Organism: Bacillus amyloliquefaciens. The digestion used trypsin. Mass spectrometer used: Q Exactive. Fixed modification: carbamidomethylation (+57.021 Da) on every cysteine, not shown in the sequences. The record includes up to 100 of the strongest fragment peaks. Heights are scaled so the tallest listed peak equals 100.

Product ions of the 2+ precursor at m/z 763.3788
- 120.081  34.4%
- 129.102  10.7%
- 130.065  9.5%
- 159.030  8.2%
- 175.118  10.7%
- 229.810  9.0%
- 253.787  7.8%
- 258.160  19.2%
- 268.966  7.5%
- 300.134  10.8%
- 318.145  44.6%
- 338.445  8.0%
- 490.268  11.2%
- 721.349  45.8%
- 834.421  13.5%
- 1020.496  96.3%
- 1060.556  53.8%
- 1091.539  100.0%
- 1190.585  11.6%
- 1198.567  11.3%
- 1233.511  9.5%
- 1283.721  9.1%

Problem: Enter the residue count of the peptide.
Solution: It has 15 residues.

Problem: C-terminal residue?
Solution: R, arginine.

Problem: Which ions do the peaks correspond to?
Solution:
* 1091.539 = y11
* 1020.496 = y10
* 721.349 = y7
* 318.145 = b3-H2O
* 120.081 = immonium F
* 834.421 = y8
* 1190.585 = y12
* 490.268 = y4
* 175.118 = y1

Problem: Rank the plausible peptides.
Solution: {"FSTVAGELGSSDTVR": "99%"}

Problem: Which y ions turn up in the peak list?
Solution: y1, y4, y7, y8, y10, y11 and y12.